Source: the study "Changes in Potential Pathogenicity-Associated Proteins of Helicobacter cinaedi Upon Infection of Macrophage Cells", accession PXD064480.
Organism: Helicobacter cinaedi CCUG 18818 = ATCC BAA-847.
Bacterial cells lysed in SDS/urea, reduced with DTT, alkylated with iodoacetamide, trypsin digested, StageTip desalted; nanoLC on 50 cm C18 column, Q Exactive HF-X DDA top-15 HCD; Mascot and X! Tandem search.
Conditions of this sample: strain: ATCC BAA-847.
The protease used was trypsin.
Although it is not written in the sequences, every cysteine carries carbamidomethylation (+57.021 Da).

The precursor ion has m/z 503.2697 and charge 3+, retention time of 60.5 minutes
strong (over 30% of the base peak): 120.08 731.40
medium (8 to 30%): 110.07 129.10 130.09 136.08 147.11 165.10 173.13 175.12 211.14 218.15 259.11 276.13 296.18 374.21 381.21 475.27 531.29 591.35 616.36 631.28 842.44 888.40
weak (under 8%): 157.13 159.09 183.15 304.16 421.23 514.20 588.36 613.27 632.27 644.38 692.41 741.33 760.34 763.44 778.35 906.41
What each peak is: y1-H2O at 129.10; y5 at 591.35; immonium Y at 136.08; y3 at 381.21; y1 at 147.11; y1-NH3 at 130.09; PLY internal at 374.21; y2 at 218.15; y5++ at 296.18; y6 at 692.41; y7 at 763.44
Leading candidate: GKNNMSLATPLYAK (high, 99%)
Molecular formula: C66H110N18O20S; Theoretical neutral mass: 1506.7864 Da; Error: +0.5 ppm; Bond coverage: 6 of 13; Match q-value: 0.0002